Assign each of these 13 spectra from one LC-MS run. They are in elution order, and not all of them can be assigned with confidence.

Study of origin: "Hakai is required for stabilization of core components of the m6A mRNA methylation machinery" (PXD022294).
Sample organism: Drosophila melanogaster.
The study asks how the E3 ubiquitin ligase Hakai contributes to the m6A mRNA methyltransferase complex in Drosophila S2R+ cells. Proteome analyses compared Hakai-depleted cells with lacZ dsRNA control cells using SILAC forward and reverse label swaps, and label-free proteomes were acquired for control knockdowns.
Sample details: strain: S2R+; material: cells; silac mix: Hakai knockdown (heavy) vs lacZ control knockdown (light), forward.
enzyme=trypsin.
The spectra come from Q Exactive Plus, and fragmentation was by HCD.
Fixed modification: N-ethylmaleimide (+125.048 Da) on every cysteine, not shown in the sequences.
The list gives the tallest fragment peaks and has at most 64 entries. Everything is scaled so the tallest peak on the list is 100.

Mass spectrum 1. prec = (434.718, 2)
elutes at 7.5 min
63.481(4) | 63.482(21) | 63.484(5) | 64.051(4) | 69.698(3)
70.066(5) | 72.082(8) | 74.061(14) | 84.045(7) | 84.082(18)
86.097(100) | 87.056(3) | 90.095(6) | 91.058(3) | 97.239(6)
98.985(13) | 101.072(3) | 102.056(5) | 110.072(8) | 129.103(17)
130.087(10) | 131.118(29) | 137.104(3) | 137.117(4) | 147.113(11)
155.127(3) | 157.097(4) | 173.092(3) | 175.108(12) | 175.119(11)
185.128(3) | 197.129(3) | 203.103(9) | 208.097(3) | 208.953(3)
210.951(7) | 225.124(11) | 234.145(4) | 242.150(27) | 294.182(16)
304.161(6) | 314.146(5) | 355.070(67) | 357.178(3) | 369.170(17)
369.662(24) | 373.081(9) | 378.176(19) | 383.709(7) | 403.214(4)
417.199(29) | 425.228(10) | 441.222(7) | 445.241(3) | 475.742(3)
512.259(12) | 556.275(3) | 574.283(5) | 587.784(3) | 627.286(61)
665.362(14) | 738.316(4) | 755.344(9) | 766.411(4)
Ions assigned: 175.119 [y1], 304.161 [y2], 441.222 [y3], 512.259 [y4], 627.286 [y5], 314.146 [y5²⁺], 755.344 [y6], 378.176 [y6²⁺], 242.150 [b2], 357.178 [b3], 738.316 [y6-NH3], 369.170 [y6-H2O²⁺], 369.662 [y6-NH3²⁺], 225.124 [b2-NH3], 84.045 [imm. E-H2O], 86.097 [imm. L/I], 101.072 [imm. Q], 102.056 [imm. E], 110.072 [imm. H]
Ranked matches:
#1 LQDAHER (0.95)
Monoisotopic mass: 867.4199 Da | Bond coverage: 6 of 6
Probably mixed in: TTNKEFK (2+), giving 147.113 [y1], 203.103 [b2], 294.182 [y2], 445.241 [b4], 574.283 [b5], 665.362 [y5], 766.411 [y6]

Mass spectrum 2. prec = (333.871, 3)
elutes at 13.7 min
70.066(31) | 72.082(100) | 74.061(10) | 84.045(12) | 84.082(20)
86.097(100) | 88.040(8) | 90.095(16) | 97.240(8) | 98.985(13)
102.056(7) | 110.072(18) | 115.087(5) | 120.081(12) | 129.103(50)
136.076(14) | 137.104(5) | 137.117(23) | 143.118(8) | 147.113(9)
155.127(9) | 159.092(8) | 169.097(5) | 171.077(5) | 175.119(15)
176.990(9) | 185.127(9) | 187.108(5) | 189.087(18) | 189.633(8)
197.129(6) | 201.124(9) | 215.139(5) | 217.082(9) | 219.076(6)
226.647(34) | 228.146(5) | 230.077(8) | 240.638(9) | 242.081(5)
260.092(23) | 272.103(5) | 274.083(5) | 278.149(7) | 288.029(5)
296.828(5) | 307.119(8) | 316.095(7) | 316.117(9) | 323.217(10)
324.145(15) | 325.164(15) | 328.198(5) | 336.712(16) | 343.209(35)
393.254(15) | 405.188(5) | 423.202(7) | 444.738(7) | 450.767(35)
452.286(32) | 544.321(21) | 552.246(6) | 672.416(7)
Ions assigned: 147.113 [y1], 74.061 [y1²⁺], 544.321 [y5], 672.416 [y6], 336.712 [y6²⁺], 393.254 [y7²⁺], 450.767 [y8²⁺], 129.103 [y1-H2O], 187.108 [a2], 328.198 [prec-NH3³⁺], 70.066 [imm. P], 72.082 [imm. V], 84.082 [imm. K-NH3], 86.097 [imm. L/I], 88.040 [imm. D]
Ranked matches:
#1 VDLKGSRPK (0.75)

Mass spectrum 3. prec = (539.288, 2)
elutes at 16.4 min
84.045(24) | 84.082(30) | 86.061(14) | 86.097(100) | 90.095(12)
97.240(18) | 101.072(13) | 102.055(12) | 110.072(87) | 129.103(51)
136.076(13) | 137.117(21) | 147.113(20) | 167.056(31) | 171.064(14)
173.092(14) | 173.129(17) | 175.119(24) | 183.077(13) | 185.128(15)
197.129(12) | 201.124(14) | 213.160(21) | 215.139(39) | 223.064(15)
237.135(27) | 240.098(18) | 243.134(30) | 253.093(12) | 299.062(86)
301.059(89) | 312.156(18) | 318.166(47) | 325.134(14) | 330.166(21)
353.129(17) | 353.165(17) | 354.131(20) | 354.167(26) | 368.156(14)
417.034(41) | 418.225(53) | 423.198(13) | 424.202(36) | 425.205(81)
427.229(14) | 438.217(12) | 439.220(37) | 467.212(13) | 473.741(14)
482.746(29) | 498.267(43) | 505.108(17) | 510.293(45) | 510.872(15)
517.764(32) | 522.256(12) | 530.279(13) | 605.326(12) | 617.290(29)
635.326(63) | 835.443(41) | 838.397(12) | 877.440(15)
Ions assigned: -
Ranked matches: none found

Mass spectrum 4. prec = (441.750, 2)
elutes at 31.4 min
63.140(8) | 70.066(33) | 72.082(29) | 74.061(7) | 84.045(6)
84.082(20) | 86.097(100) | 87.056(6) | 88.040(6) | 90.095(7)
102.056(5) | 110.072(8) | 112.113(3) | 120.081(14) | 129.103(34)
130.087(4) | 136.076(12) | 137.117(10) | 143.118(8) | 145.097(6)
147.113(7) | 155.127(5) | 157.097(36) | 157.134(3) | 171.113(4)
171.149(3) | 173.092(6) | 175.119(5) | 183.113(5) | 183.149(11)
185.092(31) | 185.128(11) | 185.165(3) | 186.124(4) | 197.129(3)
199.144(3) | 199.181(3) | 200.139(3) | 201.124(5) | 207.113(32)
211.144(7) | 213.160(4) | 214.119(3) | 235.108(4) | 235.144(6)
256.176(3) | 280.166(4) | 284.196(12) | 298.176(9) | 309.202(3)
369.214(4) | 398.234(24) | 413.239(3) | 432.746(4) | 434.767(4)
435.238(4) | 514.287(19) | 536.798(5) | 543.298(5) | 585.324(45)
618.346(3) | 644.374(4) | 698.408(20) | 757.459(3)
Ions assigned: -
Ranked matches: no confident match

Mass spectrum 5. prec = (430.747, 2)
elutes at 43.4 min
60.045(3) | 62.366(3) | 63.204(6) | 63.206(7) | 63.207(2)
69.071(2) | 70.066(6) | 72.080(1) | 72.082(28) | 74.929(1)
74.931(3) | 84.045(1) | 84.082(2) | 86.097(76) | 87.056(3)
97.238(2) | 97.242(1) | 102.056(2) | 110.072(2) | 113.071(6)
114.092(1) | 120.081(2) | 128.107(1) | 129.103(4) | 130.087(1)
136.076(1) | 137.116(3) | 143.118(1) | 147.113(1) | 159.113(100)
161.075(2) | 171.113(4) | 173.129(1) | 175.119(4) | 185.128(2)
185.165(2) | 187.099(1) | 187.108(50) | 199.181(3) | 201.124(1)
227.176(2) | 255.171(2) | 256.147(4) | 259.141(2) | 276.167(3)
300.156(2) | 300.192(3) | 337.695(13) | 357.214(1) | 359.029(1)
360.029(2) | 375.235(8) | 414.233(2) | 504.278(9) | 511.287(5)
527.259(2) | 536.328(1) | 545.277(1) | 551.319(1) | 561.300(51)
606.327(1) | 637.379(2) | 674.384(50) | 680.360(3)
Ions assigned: 175.119 [y1], 276.167 [y2], 375.235 [y3], 504.278 [y4], 561.300 [y5], 674.384 [y6], 337.695 [y6²⁺], 187.108 [b2], 300.192 [b3], 357.214 [b4], 259.141 [y2-NH3], 60.045 [a1], 159.113 [a2], 143.118 [IG-CO internal], 171.113 [IG internal], 173.129 [VT-CO internal], 201.124 [VT internal], 300.156 [IGE internal], 72.082 [imm. V], 84.045 [imm. E-H2O], 86.097 [imm. L/I], 102.056 [imm. E]
Ranked matches:
#1 SVIGEVTR (0.85)
Monoisotopic mass: 859.4763 Da | Bond coverage: 6 of 7

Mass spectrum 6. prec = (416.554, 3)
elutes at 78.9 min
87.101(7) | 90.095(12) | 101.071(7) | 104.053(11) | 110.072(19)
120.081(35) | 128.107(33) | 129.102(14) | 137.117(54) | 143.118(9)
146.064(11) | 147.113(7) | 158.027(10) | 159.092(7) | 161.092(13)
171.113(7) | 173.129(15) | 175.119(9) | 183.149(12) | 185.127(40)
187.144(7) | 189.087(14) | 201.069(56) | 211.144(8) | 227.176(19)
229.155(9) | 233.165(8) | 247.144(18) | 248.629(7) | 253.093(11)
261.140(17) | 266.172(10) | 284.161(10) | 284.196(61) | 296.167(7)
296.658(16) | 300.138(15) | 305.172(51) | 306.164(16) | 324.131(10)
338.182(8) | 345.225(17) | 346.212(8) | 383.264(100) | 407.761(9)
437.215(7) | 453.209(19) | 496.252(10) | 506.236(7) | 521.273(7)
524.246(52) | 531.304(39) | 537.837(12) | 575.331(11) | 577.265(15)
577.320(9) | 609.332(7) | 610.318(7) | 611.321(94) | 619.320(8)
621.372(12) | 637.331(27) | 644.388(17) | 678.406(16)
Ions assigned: -
Ranked matches: unassigned

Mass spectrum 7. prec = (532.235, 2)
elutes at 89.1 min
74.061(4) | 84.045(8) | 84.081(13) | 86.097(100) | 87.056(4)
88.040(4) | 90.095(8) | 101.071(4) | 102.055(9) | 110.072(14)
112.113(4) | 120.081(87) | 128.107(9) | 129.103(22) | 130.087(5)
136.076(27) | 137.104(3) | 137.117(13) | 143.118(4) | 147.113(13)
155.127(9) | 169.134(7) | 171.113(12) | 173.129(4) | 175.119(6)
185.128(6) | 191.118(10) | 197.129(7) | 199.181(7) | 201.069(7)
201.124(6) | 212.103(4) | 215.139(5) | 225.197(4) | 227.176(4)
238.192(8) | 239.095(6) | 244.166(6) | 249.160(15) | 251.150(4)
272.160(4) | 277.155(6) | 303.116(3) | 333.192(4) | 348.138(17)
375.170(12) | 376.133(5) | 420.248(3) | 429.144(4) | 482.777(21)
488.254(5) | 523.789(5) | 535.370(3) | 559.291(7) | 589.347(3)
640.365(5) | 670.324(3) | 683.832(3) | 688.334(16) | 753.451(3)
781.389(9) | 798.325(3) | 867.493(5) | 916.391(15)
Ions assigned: 147.113 [y1], 375.170 [y2], 488.254 [y3], 559.291 [y4], 688.334 [y5], 916.391 [y6], 376.133 [b2], 129.103 [y1-H2O], 130.087 [y1-NH3], 670.324 [y5-H2O], 348.138 [a2], 185.128 [AL internal], 429.144 [CEA internal], 84.045 [imm. E-H2O], 84.081 [imm. K-NH3], 86.097 [imm. L/I], 102.055 [imm. E], 120.081 [imm. F]
Ranked matches:
#1 FCEALCK (0.98)
Monoisotopic mass: 1062.4514 Da | Bond coverage: 6 of 6

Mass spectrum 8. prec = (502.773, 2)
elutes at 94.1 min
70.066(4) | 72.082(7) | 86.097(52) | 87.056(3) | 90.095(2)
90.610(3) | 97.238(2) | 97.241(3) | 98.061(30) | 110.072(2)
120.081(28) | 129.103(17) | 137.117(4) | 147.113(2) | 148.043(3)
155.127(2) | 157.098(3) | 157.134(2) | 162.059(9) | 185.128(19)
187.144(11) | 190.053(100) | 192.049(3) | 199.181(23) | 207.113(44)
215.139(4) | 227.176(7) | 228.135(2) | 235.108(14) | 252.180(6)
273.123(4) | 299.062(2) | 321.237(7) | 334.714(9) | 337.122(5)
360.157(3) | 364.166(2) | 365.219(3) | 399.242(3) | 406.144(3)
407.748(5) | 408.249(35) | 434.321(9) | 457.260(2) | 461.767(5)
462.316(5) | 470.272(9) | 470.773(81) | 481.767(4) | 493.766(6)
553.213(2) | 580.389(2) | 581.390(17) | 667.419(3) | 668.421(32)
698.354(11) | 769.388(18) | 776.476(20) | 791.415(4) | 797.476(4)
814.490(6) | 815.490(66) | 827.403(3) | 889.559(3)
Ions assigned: -
Ranked matches: none found

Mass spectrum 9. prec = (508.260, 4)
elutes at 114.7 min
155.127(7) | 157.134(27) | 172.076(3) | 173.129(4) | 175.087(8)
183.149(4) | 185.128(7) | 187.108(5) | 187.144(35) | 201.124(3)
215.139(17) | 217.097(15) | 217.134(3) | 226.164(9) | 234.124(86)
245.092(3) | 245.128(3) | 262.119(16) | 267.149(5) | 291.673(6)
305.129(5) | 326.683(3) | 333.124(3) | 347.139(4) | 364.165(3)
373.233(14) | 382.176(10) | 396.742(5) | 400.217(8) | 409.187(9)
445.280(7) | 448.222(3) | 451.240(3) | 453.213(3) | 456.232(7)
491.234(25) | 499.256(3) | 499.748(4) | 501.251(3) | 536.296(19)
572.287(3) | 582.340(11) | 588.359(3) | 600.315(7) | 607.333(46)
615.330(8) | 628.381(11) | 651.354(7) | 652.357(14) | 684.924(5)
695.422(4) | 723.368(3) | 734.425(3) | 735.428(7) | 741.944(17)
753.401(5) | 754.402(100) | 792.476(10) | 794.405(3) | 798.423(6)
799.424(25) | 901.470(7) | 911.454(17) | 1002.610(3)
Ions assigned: -
Ranked matches: no confident match

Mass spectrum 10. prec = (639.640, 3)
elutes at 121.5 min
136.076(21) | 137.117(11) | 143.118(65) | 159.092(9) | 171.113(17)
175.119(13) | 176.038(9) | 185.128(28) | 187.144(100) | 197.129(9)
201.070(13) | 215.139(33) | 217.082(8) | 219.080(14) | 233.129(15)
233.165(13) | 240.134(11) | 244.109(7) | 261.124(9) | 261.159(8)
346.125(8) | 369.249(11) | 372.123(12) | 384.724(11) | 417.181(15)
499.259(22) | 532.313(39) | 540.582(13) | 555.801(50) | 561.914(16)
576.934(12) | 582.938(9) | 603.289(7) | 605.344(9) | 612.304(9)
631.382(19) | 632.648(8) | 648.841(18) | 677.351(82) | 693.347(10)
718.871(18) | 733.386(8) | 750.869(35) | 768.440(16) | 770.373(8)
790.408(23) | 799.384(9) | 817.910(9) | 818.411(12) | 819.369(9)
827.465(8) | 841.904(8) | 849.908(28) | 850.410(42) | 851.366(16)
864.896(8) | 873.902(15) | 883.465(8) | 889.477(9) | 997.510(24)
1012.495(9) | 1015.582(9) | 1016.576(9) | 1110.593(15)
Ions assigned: -
Ranked matches: not identified

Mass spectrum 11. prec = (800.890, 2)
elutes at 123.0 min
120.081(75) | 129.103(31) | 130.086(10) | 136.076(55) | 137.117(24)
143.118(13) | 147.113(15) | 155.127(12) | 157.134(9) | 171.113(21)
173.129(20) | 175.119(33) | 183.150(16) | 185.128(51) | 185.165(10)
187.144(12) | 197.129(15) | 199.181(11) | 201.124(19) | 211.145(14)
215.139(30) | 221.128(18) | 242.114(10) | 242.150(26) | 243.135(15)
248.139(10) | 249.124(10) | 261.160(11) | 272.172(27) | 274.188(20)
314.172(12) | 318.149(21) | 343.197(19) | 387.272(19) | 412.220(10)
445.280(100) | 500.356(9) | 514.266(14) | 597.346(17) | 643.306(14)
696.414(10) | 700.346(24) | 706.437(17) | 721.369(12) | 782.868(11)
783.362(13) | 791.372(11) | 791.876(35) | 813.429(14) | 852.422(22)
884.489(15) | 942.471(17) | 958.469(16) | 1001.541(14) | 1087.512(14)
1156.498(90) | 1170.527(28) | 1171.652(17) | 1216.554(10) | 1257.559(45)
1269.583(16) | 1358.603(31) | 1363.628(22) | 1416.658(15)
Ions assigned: -
Ranked matches: no reliable match

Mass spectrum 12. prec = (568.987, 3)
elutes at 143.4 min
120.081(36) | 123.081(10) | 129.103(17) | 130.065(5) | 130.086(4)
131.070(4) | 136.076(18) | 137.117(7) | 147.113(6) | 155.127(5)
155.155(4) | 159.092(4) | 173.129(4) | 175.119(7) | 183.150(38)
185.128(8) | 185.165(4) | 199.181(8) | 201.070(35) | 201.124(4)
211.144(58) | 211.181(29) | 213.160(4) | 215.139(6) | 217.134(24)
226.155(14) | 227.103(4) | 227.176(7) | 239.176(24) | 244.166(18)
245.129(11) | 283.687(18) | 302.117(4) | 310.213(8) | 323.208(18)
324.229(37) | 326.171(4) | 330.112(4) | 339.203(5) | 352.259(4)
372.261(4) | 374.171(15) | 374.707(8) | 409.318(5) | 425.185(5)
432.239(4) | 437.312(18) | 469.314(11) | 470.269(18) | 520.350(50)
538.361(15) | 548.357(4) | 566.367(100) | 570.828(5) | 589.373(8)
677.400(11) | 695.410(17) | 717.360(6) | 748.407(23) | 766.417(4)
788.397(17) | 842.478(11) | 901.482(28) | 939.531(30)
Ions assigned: -
Ranked matches: unassigned

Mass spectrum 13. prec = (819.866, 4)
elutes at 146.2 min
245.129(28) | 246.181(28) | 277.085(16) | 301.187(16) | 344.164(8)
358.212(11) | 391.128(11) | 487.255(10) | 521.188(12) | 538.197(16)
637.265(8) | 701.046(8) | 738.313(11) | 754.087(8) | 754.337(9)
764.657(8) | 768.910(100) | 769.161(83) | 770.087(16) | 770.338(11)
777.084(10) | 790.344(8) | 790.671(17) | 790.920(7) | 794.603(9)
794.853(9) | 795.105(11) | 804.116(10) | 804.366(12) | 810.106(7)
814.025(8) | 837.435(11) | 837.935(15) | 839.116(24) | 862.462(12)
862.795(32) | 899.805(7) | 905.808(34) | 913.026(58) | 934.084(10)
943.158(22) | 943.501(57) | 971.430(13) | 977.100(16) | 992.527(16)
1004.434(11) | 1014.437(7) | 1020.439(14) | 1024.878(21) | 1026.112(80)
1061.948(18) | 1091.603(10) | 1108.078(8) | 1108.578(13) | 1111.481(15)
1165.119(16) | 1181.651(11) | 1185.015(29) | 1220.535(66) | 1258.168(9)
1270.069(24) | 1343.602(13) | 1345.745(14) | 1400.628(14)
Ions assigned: -
Ranked matches: no reliable match